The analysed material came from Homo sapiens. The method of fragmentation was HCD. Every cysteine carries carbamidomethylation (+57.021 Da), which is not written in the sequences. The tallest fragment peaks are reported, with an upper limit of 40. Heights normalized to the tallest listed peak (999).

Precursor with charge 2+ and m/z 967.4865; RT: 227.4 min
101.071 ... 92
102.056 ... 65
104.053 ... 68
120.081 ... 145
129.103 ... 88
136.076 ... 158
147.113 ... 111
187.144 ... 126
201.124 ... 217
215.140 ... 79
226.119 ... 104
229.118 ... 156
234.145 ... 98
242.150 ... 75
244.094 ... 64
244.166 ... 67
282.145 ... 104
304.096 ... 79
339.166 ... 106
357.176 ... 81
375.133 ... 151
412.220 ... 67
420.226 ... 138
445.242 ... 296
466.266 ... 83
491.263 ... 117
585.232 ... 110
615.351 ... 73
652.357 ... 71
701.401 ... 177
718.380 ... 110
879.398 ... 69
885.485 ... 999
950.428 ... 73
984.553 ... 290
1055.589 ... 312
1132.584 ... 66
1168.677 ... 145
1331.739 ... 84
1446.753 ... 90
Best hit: EVAGMDYLAVPSPLAWSK (secure, 99%)
Calculated mass: 1932.9655 Da
Mass error: -3.7 ppm
Explained intensity: 74%
Cleavages seen: 13 of 17
Source protein: Nuclear factor of activated T-cells, cytoplasmic 4 (NFATC4, Q14934)
Location: 371-388
Fragment assignments: [(885.49, "y8"), (1055.59, "y10"), (984.55, "y9"), (201.12, "a2"), (701.40, "y6"), (136.08, "imm(Y)"), (229.12, "b2"), (375.13, "internal-AGMD"), (1168.68, "y11"), (420.23, "y3"), (491.26, "y4"), (147.11, "y1"), (585.23, "b6-18"), (339.17, "b4-18"), (282.15, "b3-18"), (234.15, "y2"), (1446.75, "y13"), (129.10, "y1-18"), (1331.74, "y12"), (466.27, "internal-PSPLA"), (357.18, "b4"), (304.10, "internal-GMD"), (950.43, "b9"), (879.40, "b8"), (104.05, "imm(M)"), (102.06, "a1")]